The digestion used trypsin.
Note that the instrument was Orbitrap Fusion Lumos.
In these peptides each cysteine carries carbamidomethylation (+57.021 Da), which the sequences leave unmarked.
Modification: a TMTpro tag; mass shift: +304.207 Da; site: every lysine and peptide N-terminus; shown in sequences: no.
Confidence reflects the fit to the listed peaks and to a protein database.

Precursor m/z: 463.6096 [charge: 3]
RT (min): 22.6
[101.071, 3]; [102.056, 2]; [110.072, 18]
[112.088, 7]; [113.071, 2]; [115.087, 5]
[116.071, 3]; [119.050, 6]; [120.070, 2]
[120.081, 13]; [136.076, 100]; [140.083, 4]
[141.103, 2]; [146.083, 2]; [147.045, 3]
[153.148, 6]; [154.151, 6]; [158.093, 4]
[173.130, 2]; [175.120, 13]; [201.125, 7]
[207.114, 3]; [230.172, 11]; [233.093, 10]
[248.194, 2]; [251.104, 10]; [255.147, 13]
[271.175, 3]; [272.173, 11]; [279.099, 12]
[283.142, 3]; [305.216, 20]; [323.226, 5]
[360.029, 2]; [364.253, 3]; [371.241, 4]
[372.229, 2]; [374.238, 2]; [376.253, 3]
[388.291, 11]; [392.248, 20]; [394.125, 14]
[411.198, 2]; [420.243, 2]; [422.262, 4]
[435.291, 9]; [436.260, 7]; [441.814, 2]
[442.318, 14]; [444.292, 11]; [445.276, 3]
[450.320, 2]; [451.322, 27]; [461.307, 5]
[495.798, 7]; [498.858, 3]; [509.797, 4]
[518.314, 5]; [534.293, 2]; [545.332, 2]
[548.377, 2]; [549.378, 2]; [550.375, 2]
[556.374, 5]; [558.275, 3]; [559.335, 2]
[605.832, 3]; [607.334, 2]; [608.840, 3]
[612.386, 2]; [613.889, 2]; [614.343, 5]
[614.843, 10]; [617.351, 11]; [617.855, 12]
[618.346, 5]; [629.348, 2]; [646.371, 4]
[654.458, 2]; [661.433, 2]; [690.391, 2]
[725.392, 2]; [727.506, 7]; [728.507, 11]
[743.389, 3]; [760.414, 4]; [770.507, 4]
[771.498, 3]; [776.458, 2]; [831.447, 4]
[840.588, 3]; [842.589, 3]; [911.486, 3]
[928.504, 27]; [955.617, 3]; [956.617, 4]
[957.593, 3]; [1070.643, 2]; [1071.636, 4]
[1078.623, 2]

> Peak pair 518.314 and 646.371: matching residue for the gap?
The interval measures 128.057 and matches glutamine (Q), residue mass 128.059.

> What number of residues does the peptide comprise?
Number of residues: 9.

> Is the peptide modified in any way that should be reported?
None to report.

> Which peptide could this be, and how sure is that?
RPANQFVPR
Reliability: firm

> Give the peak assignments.
101.071 Q immonium
112.088 R-NH3 immonium
120.081 F immonium
158.093 y1-NH3
175.120 y1
255.147 y2-NH3
271.175 b2-NH3(2+)
272.173 y2
283.142 int(PAN)
305.216 tag ion
371.241 y3
372.229 b4(2+)
411.198 int(PANQ)
436.260 b5(2+)
509.797 b6(2+)
518.314 y4
559.335 b7(2+)
612.386 b3-NH3
629.348 y5-NH3
646.371 y5
743.389 y6-NH3
760.414 y6
831.447 y7
911.486 y8-NH3
928.504 y8

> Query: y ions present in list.
y1, y2, y3, y4, y5, y6, y7 and y8.

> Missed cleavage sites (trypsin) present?
None were missed.